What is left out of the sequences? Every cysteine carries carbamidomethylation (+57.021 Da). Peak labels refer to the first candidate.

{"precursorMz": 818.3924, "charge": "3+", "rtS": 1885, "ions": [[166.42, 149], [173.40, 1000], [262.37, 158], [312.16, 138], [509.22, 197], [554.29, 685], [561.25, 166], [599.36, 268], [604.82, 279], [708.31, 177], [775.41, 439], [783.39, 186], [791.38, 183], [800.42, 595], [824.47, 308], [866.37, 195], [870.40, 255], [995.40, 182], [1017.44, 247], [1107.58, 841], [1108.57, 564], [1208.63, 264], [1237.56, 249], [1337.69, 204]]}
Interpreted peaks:
- y5, 599.36
- y7 +PQ, 824.47
- y10 +PEG, 1107.58
- y10²⁺, 554.29
- y11 +T, 1208.63
- y11²⁺, 604.82
- y12 +E, 1337.69
- b9, 870.40
- b10 +M[+15.9949], 1017.44
- y14-H2O²⁺, 783.39
Proposed peptide: LQDNDGGAVM[+15.9949]VETPEGPQPVEVR 0.90
Precursor error: +0.6 ppm; Explained intensity: 45%; Backbone bonds with an ion: 7 of 22; Organism: Ferrimicrobium acidiphilum; Neutral mass: 2452.155 Da; Order not shown by the fragments: L1-V9, P14-G16, P17-Q18, P19-R23

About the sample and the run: In terms of species, the sample is from Ferrimicrobium acidiphilum DSM 19497. Proteolytic enzyme: trypsin. Acquisition: HCD on Orbitrap Fusion.